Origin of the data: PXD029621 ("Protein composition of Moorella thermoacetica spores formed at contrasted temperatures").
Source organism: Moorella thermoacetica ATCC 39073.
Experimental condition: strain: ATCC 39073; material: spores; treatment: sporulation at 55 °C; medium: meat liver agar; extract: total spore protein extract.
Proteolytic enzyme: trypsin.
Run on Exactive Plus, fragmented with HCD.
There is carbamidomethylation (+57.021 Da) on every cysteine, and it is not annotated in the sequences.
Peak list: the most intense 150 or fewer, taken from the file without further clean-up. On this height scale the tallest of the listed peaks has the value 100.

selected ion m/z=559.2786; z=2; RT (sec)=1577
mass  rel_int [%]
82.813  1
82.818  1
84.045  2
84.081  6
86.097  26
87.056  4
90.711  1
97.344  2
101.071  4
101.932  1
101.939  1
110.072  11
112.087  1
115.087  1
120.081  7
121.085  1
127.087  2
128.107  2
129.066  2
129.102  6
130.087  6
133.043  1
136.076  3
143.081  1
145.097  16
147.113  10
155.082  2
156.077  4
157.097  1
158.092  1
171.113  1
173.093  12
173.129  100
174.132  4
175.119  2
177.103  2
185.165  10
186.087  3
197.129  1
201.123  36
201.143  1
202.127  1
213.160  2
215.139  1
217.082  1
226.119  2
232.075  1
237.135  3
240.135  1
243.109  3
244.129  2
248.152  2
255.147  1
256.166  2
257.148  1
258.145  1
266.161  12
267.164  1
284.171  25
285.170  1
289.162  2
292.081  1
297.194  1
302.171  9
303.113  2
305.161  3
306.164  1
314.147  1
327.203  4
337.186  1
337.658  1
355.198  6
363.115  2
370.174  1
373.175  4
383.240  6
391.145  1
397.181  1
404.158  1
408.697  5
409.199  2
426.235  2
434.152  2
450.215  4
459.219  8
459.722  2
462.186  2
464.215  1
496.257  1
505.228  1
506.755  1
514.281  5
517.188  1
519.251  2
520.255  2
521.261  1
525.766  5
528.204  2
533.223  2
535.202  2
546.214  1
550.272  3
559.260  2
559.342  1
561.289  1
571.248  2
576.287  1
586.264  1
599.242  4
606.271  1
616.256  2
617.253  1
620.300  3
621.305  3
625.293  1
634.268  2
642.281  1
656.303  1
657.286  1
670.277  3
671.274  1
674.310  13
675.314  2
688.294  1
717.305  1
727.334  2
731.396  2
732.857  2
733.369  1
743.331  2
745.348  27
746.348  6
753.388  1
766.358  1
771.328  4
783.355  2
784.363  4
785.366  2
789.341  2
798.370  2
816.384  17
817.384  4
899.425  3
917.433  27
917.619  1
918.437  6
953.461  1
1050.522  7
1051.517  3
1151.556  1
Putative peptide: SLTAACMVHK (confidence 99%)
Calculated monoisotopic mass: 1116.5420 Da | Error: +0.6 ppm | Matched intensity: 73% | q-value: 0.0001
Labelled peaks: {"147.113": "y1", "284.171": "y2", "383.240": "y3", "514.281": "y4", "674.310": "y5", "337.658": "y5 2+", "745.348": "y6", "373.175": "y6 2+", "816.384": "y7", "408.697": "y7 2+", "917.433": "y8", "459.219": "y8 2+", "201.123": "b2", "302.171": "b3", "129.102": "y1-H2O", "130.087": "y1-NH3", "266.161": "y2-H2O", "657.286": "y5-NH3", "899.425": "y8-H2O", "450.215": "y8-H2O 2+", "506.755": "y9-H2O 2+", "355.198": "b4-H2O", "426.235": "b5-H2O", "586.264": "b6-H2O", "717.305": "b7-H2O", "173.129": "a2", "550.272": "precursor-H2O 2+", "115.087": "internal AA-CO", "143.081": "internal AA", "145.097": "internal TA-CO", "155.082": "internal TA-H2O", "173.093": "internal TA", "197.129": "internal LT-H2O", "215.139": "internal LT", "226.119": "internal TAA-H2O", "232.075": "internal AC", "237.135": "internal VH", "244.129": "internal TAA", "292.081": "internal CM", "303.113": "internal AAC", "363.115": "internal ACM", "391.145": "internal CMV", "404.158": "internal TAAC", "434.152": "internal AACM", "462.186": "internal ACMV", "528.204": "internal CMVH", "84.081": "immonium K-NH3", "86.097": "immonium L/I", "110.072": "immonium H", "133.043": "immonium C(cam)", "174.132": "a2 13C", "202.127": "b2 13C", "267.164": "y2-H2O 13C", "409.199": "y7 2+ 13C", "459.722": "y8 2+ 13C", "675.314": "y5 13C", "746.348": "y6 13C", "817.384": "y7 13C", "918.437": "y8 13C"}
Probable second peptide in the scan: VLGGQATPAEKETYGR (3+), giving y1 175.119, b2 213.160, b4 327.203, y5 625.293, y6 753.388, y8 953.461, y9 1050.522